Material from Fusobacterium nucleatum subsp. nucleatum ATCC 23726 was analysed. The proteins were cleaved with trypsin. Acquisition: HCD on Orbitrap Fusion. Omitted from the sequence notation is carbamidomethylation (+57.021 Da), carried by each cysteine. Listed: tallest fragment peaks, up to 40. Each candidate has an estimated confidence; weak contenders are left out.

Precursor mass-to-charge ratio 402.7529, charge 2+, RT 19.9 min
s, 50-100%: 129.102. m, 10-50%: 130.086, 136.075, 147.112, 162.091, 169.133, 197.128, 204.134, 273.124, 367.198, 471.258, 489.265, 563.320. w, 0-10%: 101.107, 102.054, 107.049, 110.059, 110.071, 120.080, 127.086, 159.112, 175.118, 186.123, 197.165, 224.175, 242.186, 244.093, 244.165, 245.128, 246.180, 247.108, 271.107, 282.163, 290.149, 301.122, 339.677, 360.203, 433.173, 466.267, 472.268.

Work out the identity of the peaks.
147.112 y1 +K
204.134 y2 +G
367.198 y3 +Y
466.267 y4 +V
563.320 y5 +P
282.163 y5^2+
242.186 b2 +KL
129.102 y1-H2O
130.086 y1-NH3
186.123 y2-H2O
224.175 b2-H2O
101.107 a1
136.075 immonium Y

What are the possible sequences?
KLPVYGK (high, 99%)

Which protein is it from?
dTDP-glucose 4,6-dehydratase (rfbB, D5RFF1), residues 248 to 254.

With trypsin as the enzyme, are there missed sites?
The peptide has 1, after K1.